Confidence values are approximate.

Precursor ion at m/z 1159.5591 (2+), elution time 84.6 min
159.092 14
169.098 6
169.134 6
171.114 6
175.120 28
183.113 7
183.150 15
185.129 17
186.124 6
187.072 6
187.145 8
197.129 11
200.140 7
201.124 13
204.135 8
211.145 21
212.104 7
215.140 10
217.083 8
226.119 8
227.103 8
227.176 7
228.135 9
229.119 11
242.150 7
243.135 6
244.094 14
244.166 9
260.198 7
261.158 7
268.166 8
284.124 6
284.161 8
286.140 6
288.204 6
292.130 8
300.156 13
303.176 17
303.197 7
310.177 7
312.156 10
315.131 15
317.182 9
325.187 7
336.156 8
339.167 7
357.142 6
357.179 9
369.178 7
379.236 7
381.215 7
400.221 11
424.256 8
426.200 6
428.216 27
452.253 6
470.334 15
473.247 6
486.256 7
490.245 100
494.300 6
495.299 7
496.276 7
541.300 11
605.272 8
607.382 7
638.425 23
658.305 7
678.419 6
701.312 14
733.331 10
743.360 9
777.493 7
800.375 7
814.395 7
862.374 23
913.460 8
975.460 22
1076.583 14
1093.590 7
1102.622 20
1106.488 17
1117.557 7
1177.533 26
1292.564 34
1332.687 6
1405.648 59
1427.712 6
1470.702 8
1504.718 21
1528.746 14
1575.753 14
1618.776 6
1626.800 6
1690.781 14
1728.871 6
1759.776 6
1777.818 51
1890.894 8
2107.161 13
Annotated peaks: -
Leading candidate: unidentified

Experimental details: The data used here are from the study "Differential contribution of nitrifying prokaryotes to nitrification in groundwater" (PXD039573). The study asks how complete ammonia oxidizers (comammox Nitrospira), ammonia-oxidizing bacteria and archaea contribute to nitrification in oligotrophic carbonate-rock groundwater with different ammonium and oxygen levels. Metaproteomics of filtered groundwater biomass from four wells (oxic and oxygen-deficient aquifers) was used to confirm in situ expression of nitrification proteins, alongside qPCR, amplicon, metagenomic and 15N-incubation data. Experimental condition: material: groundwater filter biomass (0.2 µm); setting: karstic carbonate rock aquifer groundwater; extract: phenol-chloroform protein extract, in-gel tryptic digest. Proteolysis was carried out with trypsin. The fragmentation method was HCD, and the measurements were made on Q Exactive HF.